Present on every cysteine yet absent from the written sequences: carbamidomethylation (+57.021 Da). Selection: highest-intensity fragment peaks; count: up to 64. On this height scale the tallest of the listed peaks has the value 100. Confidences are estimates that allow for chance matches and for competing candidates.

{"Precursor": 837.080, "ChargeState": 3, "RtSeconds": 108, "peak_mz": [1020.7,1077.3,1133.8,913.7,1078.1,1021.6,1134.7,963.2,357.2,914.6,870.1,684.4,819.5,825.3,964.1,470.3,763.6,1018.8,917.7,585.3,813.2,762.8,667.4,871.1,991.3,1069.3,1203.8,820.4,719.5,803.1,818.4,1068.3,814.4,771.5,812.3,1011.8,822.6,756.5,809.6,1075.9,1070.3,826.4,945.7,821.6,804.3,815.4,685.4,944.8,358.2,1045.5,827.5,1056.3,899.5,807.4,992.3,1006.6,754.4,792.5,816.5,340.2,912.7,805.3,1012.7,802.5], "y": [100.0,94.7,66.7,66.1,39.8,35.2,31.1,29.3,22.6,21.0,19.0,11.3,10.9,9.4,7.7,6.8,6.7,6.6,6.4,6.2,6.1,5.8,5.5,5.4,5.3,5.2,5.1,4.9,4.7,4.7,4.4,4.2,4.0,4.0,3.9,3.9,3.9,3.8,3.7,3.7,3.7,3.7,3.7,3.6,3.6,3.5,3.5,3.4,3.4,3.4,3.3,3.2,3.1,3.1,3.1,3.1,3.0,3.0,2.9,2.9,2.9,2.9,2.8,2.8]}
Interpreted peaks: 340.2 is b3-NH3, 357.2 is b3, 358.2 is b3 M+1, 470.3 is b4, 585.3 is b5, 684.4 is b6, 685.4 is b6 M+1, 719.5 is y12^2, 771.5 is b7, 870.1 is y15^2, 913.7 is y16^2, 963.2 is y17^2, 1020.7 is y18^2, 1077.3 is y19^2, 1133.8 is y20^2
Peptide call: NELLDVSDVSDTIN[+0.9840]SIREDVFK, 0.75

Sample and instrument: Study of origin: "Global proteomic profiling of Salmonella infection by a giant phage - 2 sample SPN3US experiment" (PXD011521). Enzymatic digestion was performed using trypsin. The peptides were measured on LTQ Orbitrap Velos. Fragment masses are of low resolution, good to about 0.5 m/z.